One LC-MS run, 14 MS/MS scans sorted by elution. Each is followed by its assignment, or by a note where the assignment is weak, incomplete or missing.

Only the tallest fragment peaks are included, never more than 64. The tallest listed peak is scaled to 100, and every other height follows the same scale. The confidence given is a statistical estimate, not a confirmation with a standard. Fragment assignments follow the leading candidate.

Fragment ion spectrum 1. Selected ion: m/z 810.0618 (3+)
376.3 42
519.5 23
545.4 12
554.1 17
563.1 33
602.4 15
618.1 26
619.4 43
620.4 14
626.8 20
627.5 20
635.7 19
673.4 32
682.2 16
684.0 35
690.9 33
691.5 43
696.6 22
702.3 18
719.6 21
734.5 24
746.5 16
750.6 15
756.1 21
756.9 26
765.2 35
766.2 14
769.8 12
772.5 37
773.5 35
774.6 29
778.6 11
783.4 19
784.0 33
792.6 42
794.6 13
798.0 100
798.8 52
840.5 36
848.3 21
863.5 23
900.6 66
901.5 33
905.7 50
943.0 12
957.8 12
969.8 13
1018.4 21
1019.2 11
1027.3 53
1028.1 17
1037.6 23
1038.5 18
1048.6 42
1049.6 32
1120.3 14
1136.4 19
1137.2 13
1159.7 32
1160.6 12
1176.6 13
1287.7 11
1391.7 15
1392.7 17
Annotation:
- 900.6: b7
- 1027.3: b17²⁺
- 905.7: b15²⁺
- 619.4: y3
- 376.3: y1
- 1048.6: y7
- 772.5: b6
- 765.2: y11²⁺
- 563.1: b9²⁺
- 690.9: b11²⁺
- 901.5: b7 iso1
- 1049.6: y7 iso1
- 673.4: b5
- 618.1: b10-H2O²⁺
- 734.5: y4
- 1037.6: b8
- 519.5: b8²⁺
- 863.5: y5
- 696.6: y10²⁺
- 848.3: b14²⁺
- 719.6: b12²⁺
- 626.8: b10²⁺
- 783.4: b13²⁺
- 1038.5: b8 iso1
- 554.1: b9-H2O²⁺
- 1391.7: y10
- 602.4: b4
- 620.4: y3 iso1
- 1176.6: y8
- 969.8: b16²⁺
- 545.4: b3
- 1287.7: y9-NH3
Shortlist:
  [TMT6plex]-GEEGAVQHSQQGQEN[Deamidated]QDK[TMT6plex] - probable
Chemical formula: C93[13C]8H160N28[15N]2O39
Calculated monoisotopic mass: 2427.1668 Da
Intensity explained: 53%
Backbone bonds with an ion: 15 of 17
Stretches of unproven order: G1-E3

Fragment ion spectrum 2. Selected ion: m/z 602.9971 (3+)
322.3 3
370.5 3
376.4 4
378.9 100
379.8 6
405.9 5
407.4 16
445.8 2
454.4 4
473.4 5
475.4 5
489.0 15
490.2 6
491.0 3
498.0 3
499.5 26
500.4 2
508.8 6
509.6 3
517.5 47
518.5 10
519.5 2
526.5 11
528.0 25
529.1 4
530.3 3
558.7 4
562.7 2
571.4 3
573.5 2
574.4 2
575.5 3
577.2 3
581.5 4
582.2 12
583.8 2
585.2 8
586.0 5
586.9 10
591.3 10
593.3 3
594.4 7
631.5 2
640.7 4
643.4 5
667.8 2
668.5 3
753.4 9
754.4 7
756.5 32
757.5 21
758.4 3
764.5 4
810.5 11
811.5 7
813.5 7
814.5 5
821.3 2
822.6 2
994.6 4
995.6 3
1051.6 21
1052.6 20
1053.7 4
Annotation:
- 378.9: y5²⁺
- 517.5: b10-H2O²⁺
- 756.5: y5
- 499.5: y8²⁺
- 528.0: y9²⁺
- 1051.6: b10
- 757.5: y5 iso1
- 407.4: y6²⁺
- 489.0: b9-H2O²⁺
- 810.5: b7
- 526.5: b10²⁺
- 753.4: b6
- 813.5: y6
- 811.5: b7 iso1
- 473.4: y2
- 643.4: y4
- 814.5: y6 iso1
- 376.4: y1
- 994.6: b9
- 530.3: y3
- 995.6: b9 iso1
Shortlist:
  [TMT6plex]-GPSGPQGPSGP[Oxidation]P[Oxidation]GPK[TMT6plex] - likely

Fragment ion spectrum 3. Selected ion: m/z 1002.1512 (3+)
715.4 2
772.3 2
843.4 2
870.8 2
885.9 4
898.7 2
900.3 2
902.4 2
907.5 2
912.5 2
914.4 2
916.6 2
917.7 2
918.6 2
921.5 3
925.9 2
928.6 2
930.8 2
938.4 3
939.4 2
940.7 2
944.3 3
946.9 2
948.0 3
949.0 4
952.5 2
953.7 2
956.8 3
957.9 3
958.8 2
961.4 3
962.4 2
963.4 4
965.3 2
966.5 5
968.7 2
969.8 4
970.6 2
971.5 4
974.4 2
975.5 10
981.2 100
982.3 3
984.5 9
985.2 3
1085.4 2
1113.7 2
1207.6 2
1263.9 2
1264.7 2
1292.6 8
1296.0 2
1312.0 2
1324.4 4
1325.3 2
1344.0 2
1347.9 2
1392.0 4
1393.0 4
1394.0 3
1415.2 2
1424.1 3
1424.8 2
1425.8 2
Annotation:
- 1324.4: y29²⁺
- 938.4: y10-H2O
- 948.0: b18²⁺
Shortlist:
  [TMT6plex]-QGPSGSSGERGPP[Oxidation]GPM[Oxidation]GPPGLAGPP[Oxidation]GESGR - unlikely
  [TMT6plex]-QGP[Oxidation]SGSSGERGPP[Oxidation]GPMGPPGLAGPP[Oxidation]GESGR - unlikely
  [TMT6plex]-QGPSGSSGERGP[Oxidation]P[Oxidation]GPMGPPGLAGPP[Oxidation]GESGR - unlikely

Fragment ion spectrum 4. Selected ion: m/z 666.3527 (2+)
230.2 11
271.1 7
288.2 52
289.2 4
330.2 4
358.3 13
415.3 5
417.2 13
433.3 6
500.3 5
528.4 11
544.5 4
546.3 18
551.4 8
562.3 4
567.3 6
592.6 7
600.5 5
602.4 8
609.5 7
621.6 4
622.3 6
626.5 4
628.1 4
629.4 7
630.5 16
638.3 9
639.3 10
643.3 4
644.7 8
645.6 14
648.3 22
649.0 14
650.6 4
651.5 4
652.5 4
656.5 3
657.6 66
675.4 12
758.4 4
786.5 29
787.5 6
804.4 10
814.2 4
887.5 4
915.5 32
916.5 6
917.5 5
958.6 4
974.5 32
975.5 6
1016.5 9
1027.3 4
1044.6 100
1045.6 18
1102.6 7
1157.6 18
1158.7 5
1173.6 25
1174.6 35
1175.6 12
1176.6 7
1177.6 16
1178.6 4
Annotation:
- 1044.6: b7
- 657.6: prec-H2O²⁺
- 288.2: y2
- 915.5: b6
- 974.5: y8
- 786.5: b5
- 546.3: y4
- 1045.6: b7 iso1
- 1157.6: b8
- 417.2: y3
- 358.3: b1
- 675.4: y5
- 528.4: b3
- 639.3: b4-H2O
- 804.4: y6
- 271.1: y2-NH3
- 629.4: a4
- 975.5: y8 iso1
- 787.5: b5 iso1
- 916.5: b6 iso1
- 1158.7: b8 iso1
- 415.3: b2
- 500.3: a3
- 887.5: a6
- 330.2: a1
- 758.4: a5
Shortlist:
  [TMT6plex]-QGLEEEQ[Deamidated]LR - confident
Chemical formula: C53[13C]4H95N14[15N]O21
Calculated monoisotopic mass: 1330.6931 Da
Intensity explained: 60%
Backbone bonds with an ion: 8 of 8
Stretches of unproven order: none

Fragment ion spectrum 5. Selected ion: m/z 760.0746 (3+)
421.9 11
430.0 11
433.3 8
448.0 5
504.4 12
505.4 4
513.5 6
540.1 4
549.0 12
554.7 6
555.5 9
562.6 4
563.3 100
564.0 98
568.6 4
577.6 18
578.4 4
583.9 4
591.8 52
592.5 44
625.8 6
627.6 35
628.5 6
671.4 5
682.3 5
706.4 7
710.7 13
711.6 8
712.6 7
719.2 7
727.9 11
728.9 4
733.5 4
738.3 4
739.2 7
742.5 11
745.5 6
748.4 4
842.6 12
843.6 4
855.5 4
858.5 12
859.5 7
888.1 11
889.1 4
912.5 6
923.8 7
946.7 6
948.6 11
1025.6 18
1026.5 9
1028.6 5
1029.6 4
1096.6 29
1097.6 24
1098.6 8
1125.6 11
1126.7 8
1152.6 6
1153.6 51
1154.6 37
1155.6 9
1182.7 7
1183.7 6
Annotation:
- 563.3: y10²⁺
- 591.8: y11²⁺
- 1153.6: b11
- 1154.6: b11 iso1
- 627.6: y12²⁺
- 1096.6: b10
- 1097.6: b10 iso1
- 577.6: b11²⁺
- 1025.6: b9
- 710.7: b14²⁺
- 858.5: y7
- 504.4: y3
- 549.0: b10²⁺
- 888.1: b18²⁺
- 430.0: y7²⁺
- 1125.6: y10
- 1026.5: b9 iso1
- 433.3: y2
- 1126.7: y10 iso1
- 1182.7: y11
- 859.5: y7 iso1
- 1183.7: y11 iso1
- 912.5: b8
- 745.5: y6
- 671.4: b5
- 1028.6: y9
- 505.4: y3 iso1
- 855.5: b7
Shortlist:
  [TMT6plex]-TGP[Oxidation]P[Oxidation]GPSGIAGPP[Oxidation]GP[Oxidation]P[Oxidation]GAAGK[TMT6plex] - possible
  [TMT6plex]-TGPP[Oxidation]GP[Oxidation]SGIAGPP[Oxidation]GP[Oxidation]P[Oxidation]GAAGK[TMT6plex] - unlikely

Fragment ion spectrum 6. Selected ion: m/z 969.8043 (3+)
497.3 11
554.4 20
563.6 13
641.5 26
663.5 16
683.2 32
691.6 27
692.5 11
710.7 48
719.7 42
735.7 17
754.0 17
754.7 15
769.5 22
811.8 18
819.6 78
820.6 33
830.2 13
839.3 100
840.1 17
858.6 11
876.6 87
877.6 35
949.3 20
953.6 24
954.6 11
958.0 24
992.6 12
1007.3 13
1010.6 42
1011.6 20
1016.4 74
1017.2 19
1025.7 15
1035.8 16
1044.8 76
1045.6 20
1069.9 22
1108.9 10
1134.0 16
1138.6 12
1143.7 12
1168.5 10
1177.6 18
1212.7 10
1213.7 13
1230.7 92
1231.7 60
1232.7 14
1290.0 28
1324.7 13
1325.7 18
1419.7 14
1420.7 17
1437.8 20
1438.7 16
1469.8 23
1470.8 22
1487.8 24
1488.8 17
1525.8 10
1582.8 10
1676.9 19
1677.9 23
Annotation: none
Shortlist: unknown

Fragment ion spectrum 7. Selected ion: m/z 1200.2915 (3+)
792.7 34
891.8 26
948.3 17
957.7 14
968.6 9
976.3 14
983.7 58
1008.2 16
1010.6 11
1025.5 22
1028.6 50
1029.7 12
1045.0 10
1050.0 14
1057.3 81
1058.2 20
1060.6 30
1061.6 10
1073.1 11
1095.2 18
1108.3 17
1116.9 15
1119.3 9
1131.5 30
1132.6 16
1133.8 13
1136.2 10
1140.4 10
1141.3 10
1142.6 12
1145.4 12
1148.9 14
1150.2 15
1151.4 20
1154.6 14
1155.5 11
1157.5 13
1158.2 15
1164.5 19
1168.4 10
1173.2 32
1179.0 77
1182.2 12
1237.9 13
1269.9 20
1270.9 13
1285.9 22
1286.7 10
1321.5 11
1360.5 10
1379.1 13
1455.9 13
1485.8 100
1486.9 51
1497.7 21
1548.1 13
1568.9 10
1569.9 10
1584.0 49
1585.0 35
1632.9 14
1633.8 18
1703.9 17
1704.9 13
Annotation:
- 1057.3: b18²⁺
- 983.7: b17²⁺
- 1028.6: b7
- 1584.0: b13
- 1585.0: b13 iso1
- 792.7: b13²⁺
- 891.8: b15²⁺
- 1497.7: b28²⁺
- 1269.9: b23²⁺
- 1633.8: y16
- 948.3: b16²⁺
- 957.7: b6
- 1455.9: b12
- 1237.9: y25²⁺
- 1029.7: b7 iso1
- 1010.6: b7-H2O
- 1140.4: b20-H2O²⁺
Shortlist:
  [TMT6plex]-ERESILAPSSGVQPTLAM[Oxidation]PSVAAGGQN[Deamidated]VTVTER - unlikely
  [TMT6plex]-ERESILAPSSGVQ[Deamidated]PTLAM[Oxidation]PSVAAGGQNVTVTER - unlikely
  [TMT6plex]-ERESILAPSSGVQPTLAM[Oxidation]PSVAAGGQ[Deamidated]NVTVTER - unlikely
  [TMT6plex]-ERESILAPSSGVQPTLAM[Oxidation]PSVAAGGQNVTVTER picked at isotope +1 - unlikely

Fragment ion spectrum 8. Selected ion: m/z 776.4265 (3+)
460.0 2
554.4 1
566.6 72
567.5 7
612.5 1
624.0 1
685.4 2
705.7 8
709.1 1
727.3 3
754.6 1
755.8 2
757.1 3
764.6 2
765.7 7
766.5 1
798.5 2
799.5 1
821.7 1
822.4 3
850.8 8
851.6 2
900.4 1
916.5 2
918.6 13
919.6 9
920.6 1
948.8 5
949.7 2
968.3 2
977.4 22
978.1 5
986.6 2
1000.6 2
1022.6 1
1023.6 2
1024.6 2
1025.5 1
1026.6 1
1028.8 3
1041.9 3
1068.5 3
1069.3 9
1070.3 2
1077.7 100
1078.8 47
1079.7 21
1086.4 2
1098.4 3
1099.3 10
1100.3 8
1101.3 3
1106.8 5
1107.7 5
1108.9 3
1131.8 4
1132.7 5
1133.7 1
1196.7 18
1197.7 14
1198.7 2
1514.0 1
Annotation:
- 566.6: y12²⁺
- 1196.7: b10
- 1197.7: b10 iso1
- 918.6: y10
- 919.6: y10 iso1
- 705.7: b12²⁺
- 850.8: y18²⁺
- 765.7: y16²⁺
- 1131.8: y12
- 1028.8: b20²⁺
- 764.6: y8
- 460.0: y10²⁺
Shortlist:
  [TMT6plex]-EGP[Oxidation]VGLP[Oxidation]GIDGRPGPIGPAGPR - possible

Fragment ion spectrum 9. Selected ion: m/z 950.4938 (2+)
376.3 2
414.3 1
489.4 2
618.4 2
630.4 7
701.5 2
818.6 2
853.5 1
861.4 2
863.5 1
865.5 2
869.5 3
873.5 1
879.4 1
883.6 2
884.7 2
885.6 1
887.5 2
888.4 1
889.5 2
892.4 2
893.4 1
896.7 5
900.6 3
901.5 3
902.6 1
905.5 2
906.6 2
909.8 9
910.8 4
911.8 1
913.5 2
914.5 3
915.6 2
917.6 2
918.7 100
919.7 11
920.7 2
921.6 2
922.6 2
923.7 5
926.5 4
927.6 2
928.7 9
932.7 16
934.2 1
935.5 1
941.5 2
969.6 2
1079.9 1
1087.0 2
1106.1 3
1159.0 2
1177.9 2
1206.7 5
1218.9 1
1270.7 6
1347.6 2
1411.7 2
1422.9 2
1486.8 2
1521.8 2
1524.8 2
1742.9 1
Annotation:
- 630.4: b4
- 1270.7: y9
- 901.5: b7-H2O
- 941.5: prec-H2O²⁺
- 1486.8: y11
- 902.6: b7-H2O iso1
Shortlist:
  [TMT6plex]-AITDAAM[Oxidation]M[Dioxidation]AEELK[TMT6plex] - possible

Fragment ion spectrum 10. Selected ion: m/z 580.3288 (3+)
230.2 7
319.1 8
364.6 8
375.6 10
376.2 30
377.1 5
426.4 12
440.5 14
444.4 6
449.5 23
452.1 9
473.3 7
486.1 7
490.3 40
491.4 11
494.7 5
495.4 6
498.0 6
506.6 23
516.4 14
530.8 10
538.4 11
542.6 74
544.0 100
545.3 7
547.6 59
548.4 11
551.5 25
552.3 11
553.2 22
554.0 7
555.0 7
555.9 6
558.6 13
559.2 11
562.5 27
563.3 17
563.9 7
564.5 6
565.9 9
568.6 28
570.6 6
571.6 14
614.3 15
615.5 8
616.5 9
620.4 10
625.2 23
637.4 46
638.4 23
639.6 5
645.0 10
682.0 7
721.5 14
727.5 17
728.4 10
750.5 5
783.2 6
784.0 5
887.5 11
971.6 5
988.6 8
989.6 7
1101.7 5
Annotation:
- 542.6: b8-H2O²⁺
- 637.4: y3
- 490.3: y2
- 376.2: y1
- 551.5: b8²⁺
- 638.4: y3 iso1
- 506.6: y6²⁺
- 625.2: b9²⁺
- 563.3: y7²⁺
- 727.5: b5
- 614.3: b4
- 426.4: y5²⁺
- 887.5: b6
- 491.4: y2 iso1
- 728.4: b5 iso1
- 620.4: y3-NH3
- 364.6: b5²⁺
- 319.1: y3²⁺
- 988.6: b7
- 682.0: b10²⁺
- 444.4: b6²⁺
- 494.7: b7²⁺
- 1101.7: b8
- 750.5: y4
- 377.1: y1 iso1
Shortlist:
  [TMT6plex]-DGVILC[Carbamidomethyl]TLM[Oxidation]NK[TMT6plex] picked at isotope +1 - confident
Chemical formula: C69[13C]8H134N16[15N]2O22S2
Calculated monoisotopic mass: 1736.9571 Da
Intensity explained: 45%
Backbone bonds with an ion: 7 of 10
Stretches of unproven order: D1-I4

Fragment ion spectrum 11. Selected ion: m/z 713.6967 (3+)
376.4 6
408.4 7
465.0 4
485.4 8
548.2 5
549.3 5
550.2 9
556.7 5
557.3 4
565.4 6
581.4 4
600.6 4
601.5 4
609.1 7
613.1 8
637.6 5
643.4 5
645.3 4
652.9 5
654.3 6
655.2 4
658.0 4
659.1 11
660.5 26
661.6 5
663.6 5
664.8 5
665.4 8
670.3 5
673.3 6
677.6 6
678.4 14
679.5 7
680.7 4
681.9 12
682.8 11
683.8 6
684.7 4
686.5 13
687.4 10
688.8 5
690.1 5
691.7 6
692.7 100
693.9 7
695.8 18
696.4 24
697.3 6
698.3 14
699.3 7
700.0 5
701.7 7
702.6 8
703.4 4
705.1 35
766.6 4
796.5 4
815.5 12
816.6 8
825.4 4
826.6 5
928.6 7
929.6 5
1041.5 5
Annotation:
- 660.5: y5-H2O
- 678.4: y5
- 815.5: y6
- 659.1: b15³⁺
- 550.2: y9²⁺
- 816.6: y6 iso1
- 679.5: y5 iso1
- 928.6: y7
- 565.4: b3
- 549.3: y4
- 661.6: y5-H2O iso1
- 929.6: y7 iso1
- 1041.5: b7
- 825.4: b5
Shortlist:
  [TMT6plex]-TSM[Oxidation]PYTDAVIHEVQRF - possible

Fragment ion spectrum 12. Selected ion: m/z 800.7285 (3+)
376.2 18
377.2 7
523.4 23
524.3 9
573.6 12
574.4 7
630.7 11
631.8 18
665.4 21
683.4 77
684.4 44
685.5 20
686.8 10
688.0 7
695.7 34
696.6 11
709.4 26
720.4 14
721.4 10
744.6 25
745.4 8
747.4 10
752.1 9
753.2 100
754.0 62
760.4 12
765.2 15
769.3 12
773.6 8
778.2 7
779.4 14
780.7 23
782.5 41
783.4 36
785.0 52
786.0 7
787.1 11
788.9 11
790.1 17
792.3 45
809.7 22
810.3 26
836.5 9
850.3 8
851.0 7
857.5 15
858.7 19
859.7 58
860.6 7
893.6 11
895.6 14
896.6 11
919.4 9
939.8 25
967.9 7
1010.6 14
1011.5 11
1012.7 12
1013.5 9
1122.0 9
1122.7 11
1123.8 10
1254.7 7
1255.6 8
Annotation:
- 753.2: b10²⁺
- 683.4: y3
- 859.7: b12²⁺
- 684.4: y3 iso1
- 782.5: y4
- 695.7: b9²⁺
- 744.6: b10-H2O²⁺
- 523.4: y2
- 665.4: y3-H2O
- 376.2: y1
- 857.5: b5
- 720.4: b4
- 895.6: y5
- 1010.6: y6
- 1011.5: y6 iso1
- 686.8: b9-H2O²⁺
- 524.3: y2 iso1
- 1254.7: y8
Shortlist:
  [TMT6plex]-TELFHC[Carbamidomethyl]EN[Deamidated]EDLVC[Carbamidomethyl]FK[TMT6plex] - possible
  [TMT6plex]-TELFHC[Carbamidomethyl]ENEDLVC[Carbamidomethyl]FK[TMT6plex] picked at isotope +1 - possible

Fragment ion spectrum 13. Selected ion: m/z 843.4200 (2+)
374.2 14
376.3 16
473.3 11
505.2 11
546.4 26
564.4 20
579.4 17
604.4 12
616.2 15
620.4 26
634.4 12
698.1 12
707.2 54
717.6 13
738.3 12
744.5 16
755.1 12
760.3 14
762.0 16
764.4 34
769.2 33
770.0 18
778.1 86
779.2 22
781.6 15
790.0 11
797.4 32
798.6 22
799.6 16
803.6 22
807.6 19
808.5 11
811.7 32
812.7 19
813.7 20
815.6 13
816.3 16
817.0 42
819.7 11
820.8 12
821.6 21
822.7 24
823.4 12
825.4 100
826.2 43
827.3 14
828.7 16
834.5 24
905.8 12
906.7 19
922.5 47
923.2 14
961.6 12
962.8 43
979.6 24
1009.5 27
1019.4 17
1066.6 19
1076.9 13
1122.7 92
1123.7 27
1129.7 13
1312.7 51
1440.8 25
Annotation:
- 1122.7: b9
- 1312.7: b10
- 922.5: y8
- 764.4: y6 or b5
- 1123.7: b9 iso1
- 1009.5: b8
- 546.4: y4-H2O
- 620.4: b3
- 1440.8: b11
- 979.6: y9
- 834.5: prec-H2O²⁺
- 821.6: b6
- 564.4: y4
- 1066.6: y10
- 374.2: y3
- 473.3: b2
Shortlist:
  [TMT6plex]-ENFSGGTSLW[Trp->Kynurenin]QNI - probable
Chemical formula: C71[13C]4H113N18[15N]O25
Calculated monoisotopic mass: 1684.8260 Da
Intensity explained: 32%
Backbone bonds with an ion: 9 of 12
Stretches of unproven order: E1-N2, T7-S8, N12-I13

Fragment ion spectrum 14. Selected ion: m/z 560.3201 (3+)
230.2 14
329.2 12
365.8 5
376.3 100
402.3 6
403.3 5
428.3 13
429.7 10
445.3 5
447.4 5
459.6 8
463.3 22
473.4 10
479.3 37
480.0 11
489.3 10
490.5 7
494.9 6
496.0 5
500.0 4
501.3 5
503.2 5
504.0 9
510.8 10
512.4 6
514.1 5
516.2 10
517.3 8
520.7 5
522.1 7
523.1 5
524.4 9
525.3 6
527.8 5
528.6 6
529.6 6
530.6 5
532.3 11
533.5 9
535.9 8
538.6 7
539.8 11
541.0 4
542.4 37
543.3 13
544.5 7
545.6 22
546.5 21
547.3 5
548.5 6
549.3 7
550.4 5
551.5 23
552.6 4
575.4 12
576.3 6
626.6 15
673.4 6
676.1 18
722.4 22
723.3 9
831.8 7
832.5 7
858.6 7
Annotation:
- 479.3: b8²⁺
- 722.4: y6
- 676.1: b11²⁺
- 626.6: b10²⁺
- 428.3: y4
- 329.2: y3
- 575.4: y5
- 539.8: y10²⁺
- 429.7: b7²⁺
- 489.3: b3
- 723.3: y6 iso1
- 504.0: y9²⁺
- 858.6: b7
- 673.4: b5
- 576.3: y5 iso1
Shortlist:
  [TMT6plex]-TSALAGQVFFVPGR - probable
Chemical formula: C75[13C]4H124N19[15N]O20
Calculated monoisotopic mass: 1677.9405 Da
Intensity explained: 27%
Backbone bonds with an ion: 8 of 13
Stretches of unproven order: T1-A3, G6-Q7, P12-R14

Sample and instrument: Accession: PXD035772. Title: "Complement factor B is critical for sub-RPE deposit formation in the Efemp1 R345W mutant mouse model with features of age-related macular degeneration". Sampled organism(s): Mus musculus. Protease for the digest: trypsin. MS/MS on Orbitrap Fusion Lumos, fragmentation by CID. The fragment scans are low resolution (about ±0.5 m/z).